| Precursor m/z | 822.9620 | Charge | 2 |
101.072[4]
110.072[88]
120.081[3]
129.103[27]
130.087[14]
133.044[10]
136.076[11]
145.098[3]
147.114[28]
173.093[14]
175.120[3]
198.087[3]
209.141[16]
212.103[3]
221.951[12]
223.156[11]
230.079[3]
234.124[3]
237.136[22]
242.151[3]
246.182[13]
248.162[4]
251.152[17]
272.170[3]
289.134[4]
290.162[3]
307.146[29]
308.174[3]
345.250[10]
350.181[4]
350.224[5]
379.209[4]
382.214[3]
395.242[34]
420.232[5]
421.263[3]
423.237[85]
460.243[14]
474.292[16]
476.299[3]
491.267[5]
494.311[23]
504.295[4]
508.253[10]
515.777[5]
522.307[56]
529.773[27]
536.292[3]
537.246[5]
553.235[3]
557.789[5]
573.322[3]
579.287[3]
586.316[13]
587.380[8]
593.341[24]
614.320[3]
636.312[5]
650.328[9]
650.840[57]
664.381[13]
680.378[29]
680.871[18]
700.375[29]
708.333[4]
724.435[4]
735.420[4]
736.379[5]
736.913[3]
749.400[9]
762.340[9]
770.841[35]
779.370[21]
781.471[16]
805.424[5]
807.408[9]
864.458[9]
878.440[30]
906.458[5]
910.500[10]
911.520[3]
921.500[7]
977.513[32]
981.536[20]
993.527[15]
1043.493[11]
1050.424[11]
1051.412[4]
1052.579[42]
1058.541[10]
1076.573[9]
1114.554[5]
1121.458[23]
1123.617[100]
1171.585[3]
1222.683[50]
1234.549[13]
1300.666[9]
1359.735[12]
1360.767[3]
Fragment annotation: 147.114: y1, 246.182: y2, 345.250: y3, 474.292: y4, 587.380: y5, 724.435: y6, 781.471: y7, 910.500: y8, 981.536: y9, 491.267: y9^2, 1052.579: y10, 1123.617: y11, 1222.683: y12, 1359.735: y13, 680.378: y13^2, 736.913: y14^2, 173.093: b2, 423.237: b4, 522.307: b5, 593.341: b6, 664.381: b7, 735.420: b8, 864.458: b9, 1058.541: b11, 529.773: b11^2, 586.316: b12^2, 1300.666: b13, 650.840: b13^2, 700.375: b14^2, 129.103: y1-18, 130.087: y1-17, 504.295: b5-18, 145.098: a2, 395.242: a4, 494.311: a5, 209.141: int. HV-28, 223.156: int. LH-28, 237.136: int. HV, 242.151: int. VAA, 251.152: int. LH, 308.174: int. HVA, 379.209: int. HVAA, 110.072: imm H
Candidates, best first:
1. TALHVAAAEGHIEVVK - 90%
Chemical formula: C73H121N21O22; Share of listed intensity explained: 67%; Backbone bonds with an ion: 14 of 15; Protein match: Glutaminase liver isoform, mitochondrial (GLS2, Q9UI32); Taxon: Homo sapiens

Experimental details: The biological material was derived from Homo sapiens. Sample conditions: material: liver tissue; method: LC-MS/MS, Q Exactive HF. Digestion enzyme: trypsin. Fragmentation used: HCD.